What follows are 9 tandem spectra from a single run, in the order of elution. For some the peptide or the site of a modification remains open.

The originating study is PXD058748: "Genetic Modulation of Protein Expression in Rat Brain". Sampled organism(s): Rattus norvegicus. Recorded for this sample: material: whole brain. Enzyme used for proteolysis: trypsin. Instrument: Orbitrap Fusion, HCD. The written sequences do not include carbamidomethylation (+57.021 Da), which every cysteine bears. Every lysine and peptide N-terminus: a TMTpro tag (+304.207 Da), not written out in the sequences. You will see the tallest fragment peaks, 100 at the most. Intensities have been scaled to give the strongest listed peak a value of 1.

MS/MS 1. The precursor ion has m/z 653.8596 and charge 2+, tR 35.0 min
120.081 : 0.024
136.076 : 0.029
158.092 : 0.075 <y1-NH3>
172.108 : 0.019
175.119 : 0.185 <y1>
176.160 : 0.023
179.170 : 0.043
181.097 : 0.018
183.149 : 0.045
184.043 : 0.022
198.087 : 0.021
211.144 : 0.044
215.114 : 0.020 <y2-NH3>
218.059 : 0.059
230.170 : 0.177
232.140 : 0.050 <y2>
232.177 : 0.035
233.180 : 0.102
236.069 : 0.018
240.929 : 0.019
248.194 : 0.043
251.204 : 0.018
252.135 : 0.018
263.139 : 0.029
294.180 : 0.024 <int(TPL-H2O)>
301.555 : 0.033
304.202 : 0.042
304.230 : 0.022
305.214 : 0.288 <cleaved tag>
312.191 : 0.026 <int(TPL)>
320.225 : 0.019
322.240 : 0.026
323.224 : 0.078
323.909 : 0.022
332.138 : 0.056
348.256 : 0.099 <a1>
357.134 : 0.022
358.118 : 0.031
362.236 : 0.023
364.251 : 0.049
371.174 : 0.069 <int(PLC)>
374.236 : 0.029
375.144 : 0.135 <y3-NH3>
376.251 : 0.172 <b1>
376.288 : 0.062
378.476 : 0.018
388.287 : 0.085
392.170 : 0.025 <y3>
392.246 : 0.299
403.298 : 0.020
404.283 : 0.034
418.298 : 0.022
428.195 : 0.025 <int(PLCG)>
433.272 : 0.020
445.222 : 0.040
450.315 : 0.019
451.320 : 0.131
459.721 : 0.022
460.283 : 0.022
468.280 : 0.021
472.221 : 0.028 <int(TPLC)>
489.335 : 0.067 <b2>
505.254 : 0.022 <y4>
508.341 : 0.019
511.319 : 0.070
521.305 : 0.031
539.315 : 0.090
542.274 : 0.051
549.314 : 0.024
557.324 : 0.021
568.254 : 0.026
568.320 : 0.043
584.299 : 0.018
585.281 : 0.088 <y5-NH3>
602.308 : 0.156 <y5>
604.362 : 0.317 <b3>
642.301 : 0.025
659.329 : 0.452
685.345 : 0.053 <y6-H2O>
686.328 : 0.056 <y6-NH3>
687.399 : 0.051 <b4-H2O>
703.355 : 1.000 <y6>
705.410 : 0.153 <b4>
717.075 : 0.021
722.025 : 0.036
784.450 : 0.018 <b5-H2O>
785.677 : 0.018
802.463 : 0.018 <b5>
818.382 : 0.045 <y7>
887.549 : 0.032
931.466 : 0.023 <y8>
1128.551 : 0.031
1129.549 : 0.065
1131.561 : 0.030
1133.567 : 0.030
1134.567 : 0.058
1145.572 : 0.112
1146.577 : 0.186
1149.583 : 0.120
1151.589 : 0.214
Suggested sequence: ALDTPLCGR (prob. 99%)
Explained intensity: 46%; Cleavages seen: 8 of 8; Residues whose order the peaks leave open: none

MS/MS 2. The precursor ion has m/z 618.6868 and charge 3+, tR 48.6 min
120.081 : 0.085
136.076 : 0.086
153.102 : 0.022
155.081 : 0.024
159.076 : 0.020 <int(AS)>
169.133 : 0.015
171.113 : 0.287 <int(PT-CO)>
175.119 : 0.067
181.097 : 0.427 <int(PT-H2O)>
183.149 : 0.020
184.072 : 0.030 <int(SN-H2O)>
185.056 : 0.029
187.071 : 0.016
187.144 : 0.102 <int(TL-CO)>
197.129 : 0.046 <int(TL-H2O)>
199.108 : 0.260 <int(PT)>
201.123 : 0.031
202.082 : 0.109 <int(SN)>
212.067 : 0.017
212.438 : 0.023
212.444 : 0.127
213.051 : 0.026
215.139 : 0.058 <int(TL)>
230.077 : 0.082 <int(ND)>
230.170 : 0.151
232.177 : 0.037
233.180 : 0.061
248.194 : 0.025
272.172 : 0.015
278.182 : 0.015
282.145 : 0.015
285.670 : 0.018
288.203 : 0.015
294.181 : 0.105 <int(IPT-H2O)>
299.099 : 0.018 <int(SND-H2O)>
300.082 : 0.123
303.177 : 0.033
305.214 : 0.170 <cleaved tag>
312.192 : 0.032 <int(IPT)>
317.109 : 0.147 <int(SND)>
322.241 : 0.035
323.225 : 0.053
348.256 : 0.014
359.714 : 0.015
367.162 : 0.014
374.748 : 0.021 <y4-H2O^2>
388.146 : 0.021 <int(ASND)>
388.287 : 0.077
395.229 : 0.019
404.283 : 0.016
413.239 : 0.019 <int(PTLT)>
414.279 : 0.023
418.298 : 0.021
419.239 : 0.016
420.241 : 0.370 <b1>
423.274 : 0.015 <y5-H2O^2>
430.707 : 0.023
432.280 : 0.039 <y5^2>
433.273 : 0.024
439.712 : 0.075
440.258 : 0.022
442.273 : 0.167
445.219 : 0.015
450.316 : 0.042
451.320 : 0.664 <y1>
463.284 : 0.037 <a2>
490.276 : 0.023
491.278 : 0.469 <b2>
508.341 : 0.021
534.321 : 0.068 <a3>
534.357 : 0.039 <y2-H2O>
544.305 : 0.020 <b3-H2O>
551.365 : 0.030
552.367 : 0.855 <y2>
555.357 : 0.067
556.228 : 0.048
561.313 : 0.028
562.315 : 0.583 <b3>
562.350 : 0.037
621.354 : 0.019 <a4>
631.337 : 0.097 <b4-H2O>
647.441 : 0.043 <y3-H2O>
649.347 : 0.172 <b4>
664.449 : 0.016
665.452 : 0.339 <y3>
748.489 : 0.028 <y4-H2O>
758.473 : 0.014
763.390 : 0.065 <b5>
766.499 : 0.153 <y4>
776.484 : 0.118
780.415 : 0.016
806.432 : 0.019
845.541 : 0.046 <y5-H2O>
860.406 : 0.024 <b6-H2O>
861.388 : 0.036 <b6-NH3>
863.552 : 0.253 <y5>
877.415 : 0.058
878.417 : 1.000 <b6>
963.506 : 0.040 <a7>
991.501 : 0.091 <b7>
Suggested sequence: DAASNDIPTLTK (prob. 99%)
Explained intensity: 77%; Cleavages seen: 11 of 11; Source protein: Reticulon-4 (Rtn4, Q9JK11); Species: Rattus norvegicus; Residues whose order the peaks leave open: none

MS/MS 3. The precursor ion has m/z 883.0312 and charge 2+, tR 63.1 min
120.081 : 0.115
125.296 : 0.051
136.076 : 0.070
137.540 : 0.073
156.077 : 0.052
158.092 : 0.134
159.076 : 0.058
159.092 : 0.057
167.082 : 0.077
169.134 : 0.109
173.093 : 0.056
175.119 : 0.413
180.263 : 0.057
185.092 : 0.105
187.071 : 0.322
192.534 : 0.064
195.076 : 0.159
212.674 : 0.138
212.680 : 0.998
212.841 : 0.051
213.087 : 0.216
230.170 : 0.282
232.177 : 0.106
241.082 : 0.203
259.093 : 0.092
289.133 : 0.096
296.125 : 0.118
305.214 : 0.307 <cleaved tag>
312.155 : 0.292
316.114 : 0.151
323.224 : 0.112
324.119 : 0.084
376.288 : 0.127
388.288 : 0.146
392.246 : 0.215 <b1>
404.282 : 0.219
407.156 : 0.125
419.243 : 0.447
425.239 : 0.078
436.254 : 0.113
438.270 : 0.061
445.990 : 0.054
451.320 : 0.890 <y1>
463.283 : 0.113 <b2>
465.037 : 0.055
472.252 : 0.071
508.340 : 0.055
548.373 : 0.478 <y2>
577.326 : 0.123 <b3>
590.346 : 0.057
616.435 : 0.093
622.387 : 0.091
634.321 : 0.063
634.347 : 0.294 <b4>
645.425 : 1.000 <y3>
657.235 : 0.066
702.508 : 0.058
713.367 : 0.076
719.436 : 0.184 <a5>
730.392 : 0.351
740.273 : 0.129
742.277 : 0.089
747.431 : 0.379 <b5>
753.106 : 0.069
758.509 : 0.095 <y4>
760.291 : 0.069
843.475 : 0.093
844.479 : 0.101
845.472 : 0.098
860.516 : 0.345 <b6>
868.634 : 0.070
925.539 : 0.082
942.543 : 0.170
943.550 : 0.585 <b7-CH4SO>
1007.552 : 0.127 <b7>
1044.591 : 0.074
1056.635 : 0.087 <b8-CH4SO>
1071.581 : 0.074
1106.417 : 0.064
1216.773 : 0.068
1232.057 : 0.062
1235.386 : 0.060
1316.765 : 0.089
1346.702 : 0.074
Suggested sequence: SANGLLM[+15.9949]LPPK (prob. 99%)
Explained intensity: 37%; Cleavages seen: 10 of 10; Source protein: Gephyrin (Gphn, Q03555); Species: Rattus norvegicus; Residues whose order the peaks leave open: none

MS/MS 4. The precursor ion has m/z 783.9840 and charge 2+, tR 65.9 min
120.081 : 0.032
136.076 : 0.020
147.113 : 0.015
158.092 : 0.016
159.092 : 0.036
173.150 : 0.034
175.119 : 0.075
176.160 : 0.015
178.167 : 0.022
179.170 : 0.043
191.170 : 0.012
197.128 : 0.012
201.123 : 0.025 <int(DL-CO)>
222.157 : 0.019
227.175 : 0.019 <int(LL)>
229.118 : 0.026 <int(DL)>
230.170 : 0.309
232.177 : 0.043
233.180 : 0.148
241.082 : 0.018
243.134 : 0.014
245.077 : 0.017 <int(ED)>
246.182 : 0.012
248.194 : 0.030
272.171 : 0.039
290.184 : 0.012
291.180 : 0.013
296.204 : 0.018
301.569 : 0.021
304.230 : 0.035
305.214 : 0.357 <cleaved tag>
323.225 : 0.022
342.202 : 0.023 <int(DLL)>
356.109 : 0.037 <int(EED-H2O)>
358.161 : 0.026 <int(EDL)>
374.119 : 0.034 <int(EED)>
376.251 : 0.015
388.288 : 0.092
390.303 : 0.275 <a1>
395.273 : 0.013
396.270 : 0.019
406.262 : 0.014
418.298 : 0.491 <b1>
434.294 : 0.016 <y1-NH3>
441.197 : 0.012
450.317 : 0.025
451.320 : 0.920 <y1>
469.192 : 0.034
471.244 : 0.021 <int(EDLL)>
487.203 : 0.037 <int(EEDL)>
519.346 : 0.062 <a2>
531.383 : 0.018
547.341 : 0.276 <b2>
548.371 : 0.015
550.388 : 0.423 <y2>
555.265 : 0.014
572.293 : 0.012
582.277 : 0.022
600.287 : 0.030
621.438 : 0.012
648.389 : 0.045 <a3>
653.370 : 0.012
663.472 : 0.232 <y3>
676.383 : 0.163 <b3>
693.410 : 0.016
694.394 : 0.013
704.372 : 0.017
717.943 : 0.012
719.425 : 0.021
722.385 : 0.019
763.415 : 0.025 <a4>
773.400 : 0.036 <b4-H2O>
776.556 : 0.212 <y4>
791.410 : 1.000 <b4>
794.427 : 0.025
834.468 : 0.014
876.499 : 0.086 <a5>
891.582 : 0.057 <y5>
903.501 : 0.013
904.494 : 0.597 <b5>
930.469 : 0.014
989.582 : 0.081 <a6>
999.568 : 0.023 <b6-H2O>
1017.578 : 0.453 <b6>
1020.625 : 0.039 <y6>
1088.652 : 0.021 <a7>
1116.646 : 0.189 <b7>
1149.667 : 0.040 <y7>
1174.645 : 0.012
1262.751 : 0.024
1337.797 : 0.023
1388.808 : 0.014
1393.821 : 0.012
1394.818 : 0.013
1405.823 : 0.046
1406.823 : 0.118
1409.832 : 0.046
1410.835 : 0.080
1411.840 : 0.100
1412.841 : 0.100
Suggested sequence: LEEDLLVK (prob. 99%)
Explained intensity: 74%; Cleavages seen: 7 of 7; Source protein: A-kinase anchoring protein 9 (Akap9, A0A0G2K548); Species: Rattus norvegicus; Residues whose order the peaks leave open: none

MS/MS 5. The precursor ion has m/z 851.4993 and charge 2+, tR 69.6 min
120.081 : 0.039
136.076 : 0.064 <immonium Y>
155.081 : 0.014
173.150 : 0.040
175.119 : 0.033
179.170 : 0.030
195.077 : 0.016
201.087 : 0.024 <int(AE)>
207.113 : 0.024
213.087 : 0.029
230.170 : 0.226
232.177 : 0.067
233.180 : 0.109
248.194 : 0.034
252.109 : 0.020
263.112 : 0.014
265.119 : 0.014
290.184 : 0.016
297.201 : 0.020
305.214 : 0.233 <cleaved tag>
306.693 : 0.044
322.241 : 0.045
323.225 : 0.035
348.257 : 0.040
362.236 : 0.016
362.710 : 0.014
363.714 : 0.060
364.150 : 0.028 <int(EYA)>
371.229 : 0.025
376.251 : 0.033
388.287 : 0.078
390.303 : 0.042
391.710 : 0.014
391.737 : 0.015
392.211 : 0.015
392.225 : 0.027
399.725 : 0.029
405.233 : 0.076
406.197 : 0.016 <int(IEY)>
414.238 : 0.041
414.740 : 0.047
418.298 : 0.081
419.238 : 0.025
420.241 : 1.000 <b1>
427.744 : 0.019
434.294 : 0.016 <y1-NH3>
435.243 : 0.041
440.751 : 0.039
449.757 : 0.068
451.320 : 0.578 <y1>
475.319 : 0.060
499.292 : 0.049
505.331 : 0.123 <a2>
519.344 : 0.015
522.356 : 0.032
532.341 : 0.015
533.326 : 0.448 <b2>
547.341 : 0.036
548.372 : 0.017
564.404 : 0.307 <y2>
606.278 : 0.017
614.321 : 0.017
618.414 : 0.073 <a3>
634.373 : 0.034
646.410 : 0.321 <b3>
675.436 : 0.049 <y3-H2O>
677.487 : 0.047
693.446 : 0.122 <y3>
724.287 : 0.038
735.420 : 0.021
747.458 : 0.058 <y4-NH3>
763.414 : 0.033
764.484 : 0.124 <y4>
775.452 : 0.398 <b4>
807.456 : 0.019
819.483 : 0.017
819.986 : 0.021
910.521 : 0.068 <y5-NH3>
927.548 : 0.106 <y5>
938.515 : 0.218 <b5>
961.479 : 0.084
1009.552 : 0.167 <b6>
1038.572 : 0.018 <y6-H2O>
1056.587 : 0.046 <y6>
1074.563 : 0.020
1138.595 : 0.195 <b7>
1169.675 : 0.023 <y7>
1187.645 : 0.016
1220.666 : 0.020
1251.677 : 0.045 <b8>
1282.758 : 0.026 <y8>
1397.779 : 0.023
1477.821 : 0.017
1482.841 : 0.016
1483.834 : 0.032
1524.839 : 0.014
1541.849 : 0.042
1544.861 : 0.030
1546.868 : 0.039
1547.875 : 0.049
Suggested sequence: DIIEYAELK (prob. 99%)
Explained intensity: 65%; Cleavages seen: 8 of 8; Source protein: Cytoplasmic FMR1-interacting protein (Cyfip2, A0A0G2JT63); Species: Rattus norvegicus; Residues whose order the peaks leave open: none

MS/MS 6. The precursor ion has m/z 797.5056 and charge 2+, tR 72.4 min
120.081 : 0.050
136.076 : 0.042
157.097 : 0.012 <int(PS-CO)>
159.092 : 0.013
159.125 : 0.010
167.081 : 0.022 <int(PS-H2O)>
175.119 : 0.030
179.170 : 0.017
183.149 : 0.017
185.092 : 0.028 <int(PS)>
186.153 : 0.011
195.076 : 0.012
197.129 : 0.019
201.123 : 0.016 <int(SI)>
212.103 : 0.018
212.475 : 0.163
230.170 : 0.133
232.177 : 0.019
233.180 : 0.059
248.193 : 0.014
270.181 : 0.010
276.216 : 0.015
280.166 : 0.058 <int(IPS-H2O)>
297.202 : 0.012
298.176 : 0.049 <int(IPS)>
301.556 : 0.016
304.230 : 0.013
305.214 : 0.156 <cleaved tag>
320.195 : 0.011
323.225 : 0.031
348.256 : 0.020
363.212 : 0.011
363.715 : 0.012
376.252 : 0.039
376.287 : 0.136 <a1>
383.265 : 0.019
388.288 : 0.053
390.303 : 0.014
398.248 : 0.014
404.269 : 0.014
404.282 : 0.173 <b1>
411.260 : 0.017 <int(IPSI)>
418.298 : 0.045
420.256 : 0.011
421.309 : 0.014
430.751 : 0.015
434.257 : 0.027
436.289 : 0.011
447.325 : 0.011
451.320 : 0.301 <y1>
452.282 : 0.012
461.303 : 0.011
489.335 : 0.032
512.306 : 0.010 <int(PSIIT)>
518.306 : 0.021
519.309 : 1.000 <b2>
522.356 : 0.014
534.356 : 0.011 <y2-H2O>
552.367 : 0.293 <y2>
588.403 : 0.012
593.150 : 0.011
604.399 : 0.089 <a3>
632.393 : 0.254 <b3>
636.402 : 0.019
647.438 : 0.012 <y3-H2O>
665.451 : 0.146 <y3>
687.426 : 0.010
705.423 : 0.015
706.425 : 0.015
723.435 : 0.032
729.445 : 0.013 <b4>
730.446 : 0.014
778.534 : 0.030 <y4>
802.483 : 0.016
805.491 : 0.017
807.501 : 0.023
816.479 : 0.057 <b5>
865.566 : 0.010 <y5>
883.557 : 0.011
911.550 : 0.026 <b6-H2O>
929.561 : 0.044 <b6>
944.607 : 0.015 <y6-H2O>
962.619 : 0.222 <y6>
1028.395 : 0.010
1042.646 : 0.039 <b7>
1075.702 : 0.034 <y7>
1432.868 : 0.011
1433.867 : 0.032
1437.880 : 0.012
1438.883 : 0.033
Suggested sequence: VDIPSIITK (prob. 99%)
Explained intensity: 69%; Cleavages seen: 8 of 8; Source protein: Sorting nexin 14 (Snx14, A0A8I6AT69); Species: Rattus norvegicus; Residues whose order the peaks leave open: none

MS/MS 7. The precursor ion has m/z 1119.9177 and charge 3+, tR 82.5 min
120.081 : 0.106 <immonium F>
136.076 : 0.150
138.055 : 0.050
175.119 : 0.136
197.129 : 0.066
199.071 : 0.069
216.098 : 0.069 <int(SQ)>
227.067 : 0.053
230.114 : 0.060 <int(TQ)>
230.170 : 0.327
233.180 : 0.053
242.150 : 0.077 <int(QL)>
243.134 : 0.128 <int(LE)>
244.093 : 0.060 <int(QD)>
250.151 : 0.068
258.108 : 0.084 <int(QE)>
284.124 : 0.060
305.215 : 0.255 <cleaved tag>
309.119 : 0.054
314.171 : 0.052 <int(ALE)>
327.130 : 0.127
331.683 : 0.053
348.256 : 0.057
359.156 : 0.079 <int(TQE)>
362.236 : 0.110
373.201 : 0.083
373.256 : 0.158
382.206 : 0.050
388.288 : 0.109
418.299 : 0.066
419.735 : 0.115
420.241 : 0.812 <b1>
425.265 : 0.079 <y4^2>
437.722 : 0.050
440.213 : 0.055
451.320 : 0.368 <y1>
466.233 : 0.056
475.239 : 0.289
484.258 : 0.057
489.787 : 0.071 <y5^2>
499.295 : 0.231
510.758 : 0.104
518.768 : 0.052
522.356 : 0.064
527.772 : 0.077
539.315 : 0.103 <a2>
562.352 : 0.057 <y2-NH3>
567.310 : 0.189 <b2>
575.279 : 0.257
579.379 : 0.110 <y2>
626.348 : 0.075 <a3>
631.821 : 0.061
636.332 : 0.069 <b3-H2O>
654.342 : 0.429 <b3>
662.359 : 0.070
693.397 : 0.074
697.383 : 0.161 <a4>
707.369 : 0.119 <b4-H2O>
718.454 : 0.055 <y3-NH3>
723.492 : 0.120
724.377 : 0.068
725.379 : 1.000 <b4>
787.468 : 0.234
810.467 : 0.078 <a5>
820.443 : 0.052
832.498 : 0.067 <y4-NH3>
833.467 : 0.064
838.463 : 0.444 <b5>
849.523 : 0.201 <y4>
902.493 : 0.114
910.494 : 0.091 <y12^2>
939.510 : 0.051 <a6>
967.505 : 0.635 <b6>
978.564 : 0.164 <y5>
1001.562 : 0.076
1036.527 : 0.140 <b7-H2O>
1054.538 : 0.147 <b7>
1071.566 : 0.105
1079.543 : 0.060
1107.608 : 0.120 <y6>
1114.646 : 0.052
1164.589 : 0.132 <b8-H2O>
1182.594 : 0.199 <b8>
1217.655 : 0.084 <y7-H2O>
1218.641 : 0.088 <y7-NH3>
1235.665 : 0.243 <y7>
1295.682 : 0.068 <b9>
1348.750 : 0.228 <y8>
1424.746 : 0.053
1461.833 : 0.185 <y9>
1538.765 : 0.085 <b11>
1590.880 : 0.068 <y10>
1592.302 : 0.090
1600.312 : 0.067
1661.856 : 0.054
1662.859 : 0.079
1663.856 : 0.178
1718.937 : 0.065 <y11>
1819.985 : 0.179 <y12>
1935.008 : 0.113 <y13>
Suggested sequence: DFSALESQLQDTQELLQEENRQK (prob. 99%)
Explained intensity: 63%; Cleavages seen: 21 of 22; Source protein: Myosin-9 (Myh9, Q62812); Species: Rattus norvegicus; Residues whose order the peaks leave open: N20-R21

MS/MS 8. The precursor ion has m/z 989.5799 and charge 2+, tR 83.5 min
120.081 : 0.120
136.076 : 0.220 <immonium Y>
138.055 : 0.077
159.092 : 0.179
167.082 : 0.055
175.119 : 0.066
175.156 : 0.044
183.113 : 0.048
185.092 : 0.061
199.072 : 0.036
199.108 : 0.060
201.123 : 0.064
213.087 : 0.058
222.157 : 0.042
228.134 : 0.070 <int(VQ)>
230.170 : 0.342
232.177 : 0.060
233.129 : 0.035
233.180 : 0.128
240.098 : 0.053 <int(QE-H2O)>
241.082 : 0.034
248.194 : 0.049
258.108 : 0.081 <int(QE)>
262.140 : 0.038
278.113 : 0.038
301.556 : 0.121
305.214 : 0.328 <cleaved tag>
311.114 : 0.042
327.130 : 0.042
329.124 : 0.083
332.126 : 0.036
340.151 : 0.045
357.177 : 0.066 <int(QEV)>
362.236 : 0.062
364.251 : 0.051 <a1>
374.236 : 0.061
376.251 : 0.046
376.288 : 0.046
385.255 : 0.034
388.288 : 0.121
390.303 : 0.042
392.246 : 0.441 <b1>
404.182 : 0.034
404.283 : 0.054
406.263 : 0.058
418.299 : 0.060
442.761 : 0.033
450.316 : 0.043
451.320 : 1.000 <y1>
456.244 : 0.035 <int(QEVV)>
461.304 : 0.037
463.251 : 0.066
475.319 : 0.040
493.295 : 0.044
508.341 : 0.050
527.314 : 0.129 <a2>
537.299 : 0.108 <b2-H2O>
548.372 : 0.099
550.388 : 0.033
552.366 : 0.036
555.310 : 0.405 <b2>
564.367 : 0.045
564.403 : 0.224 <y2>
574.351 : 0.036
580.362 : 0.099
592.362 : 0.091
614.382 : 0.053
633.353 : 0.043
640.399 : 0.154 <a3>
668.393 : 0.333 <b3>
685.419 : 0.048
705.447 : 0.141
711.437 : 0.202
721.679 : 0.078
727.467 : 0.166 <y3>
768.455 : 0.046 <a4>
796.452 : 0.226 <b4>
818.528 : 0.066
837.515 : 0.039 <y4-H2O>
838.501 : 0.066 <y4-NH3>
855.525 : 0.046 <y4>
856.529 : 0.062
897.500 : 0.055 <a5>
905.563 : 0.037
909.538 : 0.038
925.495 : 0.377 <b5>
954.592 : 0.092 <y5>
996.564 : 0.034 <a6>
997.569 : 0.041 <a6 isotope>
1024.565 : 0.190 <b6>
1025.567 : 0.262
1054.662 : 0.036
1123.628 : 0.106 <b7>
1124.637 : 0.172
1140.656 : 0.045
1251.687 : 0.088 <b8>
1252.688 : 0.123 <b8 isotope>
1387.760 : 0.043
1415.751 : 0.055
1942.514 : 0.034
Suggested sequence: SYIQEVVQYIK (prob. 99%)
Explained intensity: 53%; Cleavages seen: 10 of 10; Source protein: 1-phosphatidylinositol 4,5-bisphosphate phosphodiesterase beta-1 (Plcb1, P10687); Species: Rattus norvegicus; Residues whose order the peaks leave open: none

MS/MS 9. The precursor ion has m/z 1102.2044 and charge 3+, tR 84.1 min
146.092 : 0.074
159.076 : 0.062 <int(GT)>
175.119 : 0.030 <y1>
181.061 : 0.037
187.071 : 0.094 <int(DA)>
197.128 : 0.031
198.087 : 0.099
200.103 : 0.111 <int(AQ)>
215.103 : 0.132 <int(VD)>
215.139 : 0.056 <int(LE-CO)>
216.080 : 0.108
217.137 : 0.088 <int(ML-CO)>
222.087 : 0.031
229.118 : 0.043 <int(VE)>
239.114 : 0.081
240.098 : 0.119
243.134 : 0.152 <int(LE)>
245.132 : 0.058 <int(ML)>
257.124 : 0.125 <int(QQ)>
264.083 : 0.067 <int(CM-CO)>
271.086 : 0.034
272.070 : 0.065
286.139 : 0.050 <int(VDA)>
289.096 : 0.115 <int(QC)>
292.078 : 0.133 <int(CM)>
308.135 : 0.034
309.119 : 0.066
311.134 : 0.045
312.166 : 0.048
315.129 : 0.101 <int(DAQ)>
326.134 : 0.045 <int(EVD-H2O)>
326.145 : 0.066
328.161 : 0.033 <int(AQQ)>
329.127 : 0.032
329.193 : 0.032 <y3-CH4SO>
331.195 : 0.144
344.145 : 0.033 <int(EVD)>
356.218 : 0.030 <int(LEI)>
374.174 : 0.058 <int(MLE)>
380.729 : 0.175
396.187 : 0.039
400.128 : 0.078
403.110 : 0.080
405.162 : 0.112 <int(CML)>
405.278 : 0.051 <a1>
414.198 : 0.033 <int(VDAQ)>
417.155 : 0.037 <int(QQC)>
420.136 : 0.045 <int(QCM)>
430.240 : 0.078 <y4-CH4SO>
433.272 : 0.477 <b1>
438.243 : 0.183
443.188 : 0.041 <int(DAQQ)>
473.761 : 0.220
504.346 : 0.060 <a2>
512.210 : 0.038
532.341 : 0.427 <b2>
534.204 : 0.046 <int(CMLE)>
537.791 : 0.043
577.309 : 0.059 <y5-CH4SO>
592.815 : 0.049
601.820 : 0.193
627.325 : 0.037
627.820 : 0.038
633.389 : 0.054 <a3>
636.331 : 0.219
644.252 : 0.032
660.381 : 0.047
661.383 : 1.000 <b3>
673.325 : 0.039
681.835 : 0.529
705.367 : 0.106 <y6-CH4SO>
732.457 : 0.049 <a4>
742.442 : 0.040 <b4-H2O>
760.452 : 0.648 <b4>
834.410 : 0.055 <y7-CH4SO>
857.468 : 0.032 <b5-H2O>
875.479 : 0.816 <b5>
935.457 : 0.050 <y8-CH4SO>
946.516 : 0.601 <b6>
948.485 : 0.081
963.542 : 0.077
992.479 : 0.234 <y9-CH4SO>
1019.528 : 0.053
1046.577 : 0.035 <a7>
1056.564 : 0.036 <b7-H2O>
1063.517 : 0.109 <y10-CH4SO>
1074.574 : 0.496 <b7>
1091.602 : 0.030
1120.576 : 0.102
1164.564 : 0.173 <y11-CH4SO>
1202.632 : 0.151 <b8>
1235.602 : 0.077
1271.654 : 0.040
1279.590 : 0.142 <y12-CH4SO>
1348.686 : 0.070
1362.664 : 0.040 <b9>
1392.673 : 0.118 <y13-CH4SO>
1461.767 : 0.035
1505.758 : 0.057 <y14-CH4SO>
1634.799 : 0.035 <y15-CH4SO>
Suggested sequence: QVEVDAQQCMLEILDTAGTEQFTAM[+15.9949]R (prob. 65%) / QVEVDAQQCM[+15.9949]LEILDTAGTEQFTAMR (prob. 25%)
The peaks do not settle the modification site.